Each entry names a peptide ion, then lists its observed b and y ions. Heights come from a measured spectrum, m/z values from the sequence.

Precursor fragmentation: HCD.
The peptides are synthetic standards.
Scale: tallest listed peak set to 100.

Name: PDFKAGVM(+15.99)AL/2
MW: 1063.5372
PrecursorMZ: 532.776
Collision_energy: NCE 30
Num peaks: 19
132.102 48 y1
203.139 66 y2
213.087 100 b2
350.174 34 y3
358.192 3 b7++
360.155 24 b3
431.710 72 b8++
467.229 83 b9++
488.250 21 b4
506.264 3 y5
559.287 17 b5
577.301 14 y6
616.309 10 b6
705.396 21 y7
715.377 31 b7
852.465 52 y8
862.413 24 b8
933.450 14 b9
967.492 48 y9

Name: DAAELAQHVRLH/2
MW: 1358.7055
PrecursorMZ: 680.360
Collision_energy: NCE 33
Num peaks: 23
156.077 100 y1
187.071 13 b2
258.108 14 b3
269.161 10 y2
387.151 20 b4
425.262 10 y3
430.746 4 y7++
487.288 10 y8++
500.235 8 b5
524.330 12 y4
546.283 10 b10++
551.809 5 y9++
571.272 5 b6
587.328 10 y10++
602.825 5 b11++
622.847 8 y11++
661.389 19 y5
789.448 15 y6
860.485 24 y7
973.569 10 y8
1091.559 4 b10
1102.612 4 y9
1204.643 4 b11

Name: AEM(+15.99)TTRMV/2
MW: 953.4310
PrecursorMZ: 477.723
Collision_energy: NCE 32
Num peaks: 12
118.086 16 y1
201.087 48 b2
249.127 7 y2
348.122 6 b3
353.663 9 b6++
377.683 5 y6++
405.228 14 y3
506.276 36 y4
607.323 100 y5
706.319 7 b6
754.359 70 y6
883.401 3 y7

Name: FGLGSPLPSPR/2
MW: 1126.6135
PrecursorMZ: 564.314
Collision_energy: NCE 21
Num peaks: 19
205.097 10 b2
272.172 4 y2
318.181 13 b3
333.700 4 y6++
359.204 3 y3
375.203 8 b4
377.216 2 y7++
456.257 29 y4
462.235 26 b5
490.780 5 y10++
559.287 2 b6
569.341 3 y5
666.393 100 y6
672.372 11 b7
753.425 14 y7
810.447 33 y8
856.456 2 b9
923.531 4 y9
980.552 3 y10

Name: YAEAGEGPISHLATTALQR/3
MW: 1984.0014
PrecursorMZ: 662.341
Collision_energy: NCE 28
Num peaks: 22
175.119 4 y1
235.108 62 b2
303.178 1 y2
364.150 28 b3
416.262 3 y3
435.187 10 b4
487.299 4 y4
505.791 4 y9++
549.307 10 y10++
588.346 4 y5
654.375 18 y12++
682.886 61 y13++
689.394 13 y6
747.407 18 y14++
760.431 23 y7
775.918 100 y15++
811.436 98 y16++
873.515 15 y8
875.958 95 y17++
911.476 36 y18++
1010.574 11 y9
1097.606 10 y10

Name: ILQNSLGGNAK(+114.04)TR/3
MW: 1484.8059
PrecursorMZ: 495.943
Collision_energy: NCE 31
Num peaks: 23
175.119 12 y1
227.175 19 b2
276.167 21 y2
295.174 4 y4++
352.196 5 y5++
355.234 5 b3
380.707 4 y6++
409.217 9 y7++
465.759 6 y8++
469.277 4 b4
509.275 6 y9++
518.305 28 y3
556.309 9 b5
566.297 6 y10++
589.342 28 y4
630.326 16 y11++
686.868 14 y12++
703.385 15 y5
760.406 29 y6
817.427 100 y7
930.512 17 y8
1017.544 14 y9
1131.587 10 y10

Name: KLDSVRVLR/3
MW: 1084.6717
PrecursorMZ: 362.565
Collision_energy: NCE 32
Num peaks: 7
175.119 15 y1
288.203 3 y2
321.724 2 y5++
365.240 59 y6++
387.271 6 y3
422.754 36 y7++
479.296 100 y8++

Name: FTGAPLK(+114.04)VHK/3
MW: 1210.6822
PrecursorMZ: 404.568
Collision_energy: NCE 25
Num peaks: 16
147.113 7 y1
249.123 12 b2
284.172 6 y2
313.193 1 y4++
377.182 2 b4
383.240 6 y3
415.232 8 b7++
418.261 100 y6++
453.780 14 y7++
482.290 50 y8++
532.814 41 y9++
625.378 10 y4
738.462 6 y5
835.515 26 y6
906.552 1 y7
963.573 1 y8

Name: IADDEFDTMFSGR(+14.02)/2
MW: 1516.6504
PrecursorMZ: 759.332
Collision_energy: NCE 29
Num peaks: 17
185.128 44 b2
189.135 6 y1
246.156 5 y2
300.155 23 b3
333.188 25 y3
415.182 16 b4
480.257 45 y4
544.225 15 b5
611.297 34 y5
691.293 5 b6
712.345 58 y6
827.372 95 y7
974.440 100 y8
1103.483 30 y9
1218.510 30 y10
1333.536 73 y11
1404.574 26 y12

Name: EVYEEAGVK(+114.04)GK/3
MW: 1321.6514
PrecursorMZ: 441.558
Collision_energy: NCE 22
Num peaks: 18
147.113 7 y1
204.134 29 y2
223.640 4 y3++
229.118 9 b2
273.174 11 y4++
301.685 19 y5++
337.203 22 y6++
401.725 14 y7++
446.272 64 y3
466.246 21 y8++
545.341 14 y4
547.777 100 y9++
602.362 50 y5
650.267 19 b5
673.399 21 y6
778.325 14 b7
802.442 26 y7
931.484 5 y8